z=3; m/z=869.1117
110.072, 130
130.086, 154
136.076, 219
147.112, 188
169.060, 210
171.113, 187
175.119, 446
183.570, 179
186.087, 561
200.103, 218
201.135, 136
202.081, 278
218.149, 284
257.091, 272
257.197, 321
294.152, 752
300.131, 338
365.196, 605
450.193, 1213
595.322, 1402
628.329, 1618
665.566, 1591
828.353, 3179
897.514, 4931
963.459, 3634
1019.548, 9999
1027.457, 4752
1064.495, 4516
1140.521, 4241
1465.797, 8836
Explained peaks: y1+ (147.11), y2+ (218.15), y10+ (897.51), y13++ (628.33), y15+ (1465.80), b3+ (294.15), b4+ (365.20), b9+ (828.35), b10++ (450.19), b11+ (1027.46), b12+ (1140.52), y1-NH3+ (130.09), int. AN (186.09), int. AQ (200.10), Imm-H (110.07)
Peptide: GVHAM(ox)GGMAAQIPIKDDPAANAAALAK
Confidence in the match: possible
Next best: GVHAMGGM(ox)AAQIPIKDDPAANAAALAK, unlikely
The fragments leave the site open.
From protein: Malate synthase (MS1, Q6X898) | Residues: 324-350 | Organism: Chlamydomonas reinhardtii | Precursor neutral mass: 2604.313 Da

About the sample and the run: The sample was prepared from Chlamydomonas reinhardtii. Conditions of this sample: material: cells, membrane-enriched pellet; treatment: control (UV-B blocked); time: 16 h; medium: High Salt Medium. Protease for the digest: trypsin. Tandem mass spectra were obtained on Q Exactive HF.